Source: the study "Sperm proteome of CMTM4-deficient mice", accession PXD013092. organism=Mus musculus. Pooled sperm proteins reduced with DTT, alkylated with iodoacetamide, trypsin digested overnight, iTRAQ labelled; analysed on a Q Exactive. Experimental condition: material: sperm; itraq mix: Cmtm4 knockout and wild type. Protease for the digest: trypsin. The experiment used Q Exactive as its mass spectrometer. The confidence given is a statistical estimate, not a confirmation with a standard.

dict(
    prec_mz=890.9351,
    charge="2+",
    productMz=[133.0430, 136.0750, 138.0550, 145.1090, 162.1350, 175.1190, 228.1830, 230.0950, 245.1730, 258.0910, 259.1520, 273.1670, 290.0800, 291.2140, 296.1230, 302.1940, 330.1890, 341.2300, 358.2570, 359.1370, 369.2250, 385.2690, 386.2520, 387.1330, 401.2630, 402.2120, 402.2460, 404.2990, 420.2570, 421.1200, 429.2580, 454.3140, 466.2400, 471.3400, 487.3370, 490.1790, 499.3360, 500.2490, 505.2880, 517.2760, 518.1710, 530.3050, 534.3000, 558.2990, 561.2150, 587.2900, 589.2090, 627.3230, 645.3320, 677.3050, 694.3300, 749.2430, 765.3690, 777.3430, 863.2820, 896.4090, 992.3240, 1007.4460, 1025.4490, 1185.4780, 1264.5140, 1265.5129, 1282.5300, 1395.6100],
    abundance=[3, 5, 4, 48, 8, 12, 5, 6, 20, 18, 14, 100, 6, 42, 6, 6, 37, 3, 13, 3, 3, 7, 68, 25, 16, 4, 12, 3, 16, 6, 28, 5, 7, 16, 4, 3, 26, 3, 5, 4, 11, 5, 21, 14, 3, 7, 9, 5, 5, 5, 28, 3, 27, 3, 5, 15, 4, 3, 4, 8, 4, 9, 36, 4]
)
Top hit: [iTRAQ4plex]-QLLPC[Carbamidomethyl]EMAC[Carbamidomethyl]NEK[iTRAQ4plex]
Reliability: 0.99
Chemical formula: C68[13C]6H125N19[15N]2O23S3
Precursor error: -0.3 ppm
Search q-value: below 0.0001
Protein match: N-acetylneuraminate-9-phosphate synthase (Nans, Q99J77)
Residues: 279-290
Taxon: Mus musculus
Order not shown by the fragments: none
Assigned peaks: 273.17 b1 | 386.25 b2 | 145.11 whole tag | 291.21 y1 | 1282.53 y9 | 694.33 y4 | 765.37 y5 | 499.34 b3 | 387.13 PC[Carbamidomethyl]E internal | 534.30 y3 | 245.17 a1 | 258.09 PC[Carbamidomethyl] internal | 420.26 y2 | 471.34 a3 | 896.41 y6 | 358.26 a2 | 402.25 y2-H2O | 518.17 PC[Carbamidomethyl]EM internal | 589.21 PC[Carbamidomethyl]EMA internal | 1265.51 y9-NH3 | 1185.48 y8 | 230.10 PC[Carbamidomethyl]-CO internal | 421.12 C[Carbamidomethyl]EM internal | 290.08 C[Carbamidomethyl]E internal | 677.31 y4-NH3 | 1025.45 y7 | 1264.51 y9-H2O | 1395.61 y10 | 517.28 y3-NH3 | 749.24 PC[Carbamidomethyl]EMAC[Carbamidomethyl] internal | 1007.45 y7-H2O | 133.04 Imm-C(cam) | 369.23 b2-NH3